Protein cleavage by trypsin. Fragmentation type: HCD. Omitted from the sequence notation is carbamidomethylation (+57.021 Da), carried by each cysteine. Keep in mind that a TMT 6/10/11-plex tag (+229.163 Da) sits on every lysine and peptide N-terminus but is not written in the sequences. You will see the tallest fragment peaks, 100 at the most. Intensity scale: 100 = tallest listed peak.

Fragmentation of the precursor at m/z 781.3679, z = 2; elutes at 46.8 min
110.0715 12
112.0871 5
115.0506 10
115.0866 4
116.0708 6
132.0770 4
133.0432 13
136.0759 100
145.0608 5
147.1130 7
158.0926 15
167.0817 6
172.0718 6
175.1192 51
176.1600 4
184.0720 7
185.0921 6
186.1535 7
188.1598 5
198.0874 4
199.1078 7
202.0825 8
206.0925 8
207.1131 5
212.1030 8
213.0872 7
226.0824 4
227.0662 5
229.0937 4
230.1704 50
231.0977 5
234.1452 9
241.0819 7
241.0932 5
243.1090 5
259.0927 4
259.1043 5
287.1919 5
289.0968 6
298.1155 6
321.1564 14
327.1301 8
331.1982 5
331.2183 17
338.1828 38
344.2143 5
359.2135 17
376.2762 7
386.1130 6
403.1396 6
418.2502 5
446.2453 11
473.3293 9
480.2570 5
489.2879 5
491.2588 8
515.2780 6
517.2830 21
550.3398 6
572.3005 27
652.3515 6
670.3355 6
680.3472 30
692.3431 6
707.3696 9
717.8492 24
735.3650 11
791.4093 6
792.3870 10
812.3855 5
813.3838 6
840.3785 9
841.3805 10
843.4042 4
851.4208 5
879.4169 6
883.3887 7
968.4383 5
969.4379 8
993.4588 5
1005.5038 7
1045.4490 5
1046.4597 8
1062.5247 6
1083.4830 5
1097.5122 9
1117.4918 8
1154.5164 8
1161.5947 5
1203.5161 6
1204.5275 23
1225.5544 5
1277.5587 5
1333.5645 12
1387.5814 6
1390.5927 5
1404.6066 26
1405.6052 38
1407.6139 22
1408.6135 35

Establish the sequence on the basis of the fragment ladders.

Precursor m/z = 781.3679, charge = 2+, neutral mass = 1560.721 Da.

y ions read from the C-terminal end; the starting point is water plus a proton (19.018):
y1 175.1192: +156.1014 = R
y2 338.1828: +163.0636 = Y
y4 480.2570: +142.0742 = a mass that would fit A + A
y? 1045.4490: +565.1920 = residues not identified by this step
y? 1203.5161: +158.0671 = possibly A + S, or G + T (order not shown)
Delta mass, final y ion to intact peptide (MH+): 358.21 = E with the terminal +229.16

Stepping through the b ions from the N-terminus, beginning from a proton (1.007):
b1 359.2135: +358.2062 = E with the terminal +229.16
b2 446.2453: +87.0318 = S
b3 517.2830: +71.0377 = A
b4 680.3472: +163.0642 = Y
b5 840.3785: +160.0313 = C(+57.02)
b6 968.4383: +128.0598 = Q

b 968.4383 plus y 480.2570 differs from the neutral mass plus two protons by 114.04 = N

Together the steps give ESAYCQN{142.0742}YR, with each open stretch written as its mass.

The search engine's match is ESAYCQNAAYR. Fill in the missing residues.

- AA: calculated 142.074, observed 142.0742
The whole peptide comes to 1560.719 Da, against 1560.721 measured.

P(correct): 99%
Annotation:
175.1192 y1
338.1828 y2
480.2570 y4
1045.4490 y8
1203.5161 y10
359.2135 b1
446.2453 b2
517.2830 b3
680.3472 b4
840.3785 b5
968.4383 b6
158.0926 y1-NH3
321.1564 y2-NH3
331.2183 a1
418.2502 a2
489.2879 a3
652.3515 a4
812.3855 a5
403.1396 internal-CQN
112.0871 imm. R-NH3
133.0432 imm. C(cam)
136.0759 imm. Y
230.1704 tag ion
813.3838 a5 iso1